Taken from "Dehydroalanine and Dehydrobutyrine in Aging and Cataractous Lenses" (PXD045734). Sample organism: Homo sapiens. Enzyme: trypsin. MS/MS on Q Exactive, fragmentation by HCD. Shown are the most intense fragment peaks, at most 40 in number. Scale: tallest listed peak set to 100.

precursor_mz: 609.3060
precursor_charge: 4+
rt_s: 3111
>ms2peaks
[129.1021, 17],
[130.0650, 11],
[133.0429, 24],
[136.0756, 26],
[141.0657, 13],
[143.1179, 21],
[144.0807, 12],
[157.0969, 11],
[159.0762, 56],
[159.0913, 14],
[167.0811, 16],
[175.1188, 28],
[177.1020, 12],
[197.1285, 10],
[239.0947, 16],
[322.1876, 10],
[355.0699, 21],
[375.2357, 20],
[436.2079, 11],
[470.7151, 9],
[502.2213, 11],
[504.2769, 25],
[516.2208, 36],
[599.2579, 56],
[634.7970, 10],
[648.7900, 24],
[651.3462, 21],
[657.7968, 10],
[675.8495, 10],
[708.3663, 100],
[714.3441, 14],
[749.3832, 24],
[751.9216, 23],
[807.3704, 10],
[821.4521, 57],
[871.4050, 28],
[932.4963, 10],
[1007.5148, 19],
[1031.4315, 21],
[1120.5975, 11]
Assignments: y6+ 708.3663, y7+ 821.4521, b10-H2O++ 599.2579, b8++ 516.2208, y1+ 175.1188, b7+ 871.4050, y4+ 504.2769, b11-H2O++ 648.7900, C(cam) immonium 133.0429, y5+ 651.3462, b8+ 1031.4315, y3+ 375.2357, y8+ 1007.5148, b12++ 714.3441, b7++ 436.2079, y9+ 1120.5975, b11++ 657.7968, b13++ 807.3704
Call: RHEFTAEC(+57.02)PSVLE(+57.02)LGFETVR (confidence 90%)
Mods: carbamidomethylation on C8 and carbamidomethylation on E13; Elemental formula: C106H164N30O34S; Theoretical neutral mass: 2433.1747 Da; Precursor error: +8.3 ppm; Share of listed intensity explained: 59%; Backbone bonds with an ion: 10 of 19; Protein: Beta-crystallin A4 (CRYBA4, P53673); Residues: 26-45; Observed mass: 2433.195 Da; Order not shown by the fragments: R1-E7, P9-V11, T18-V19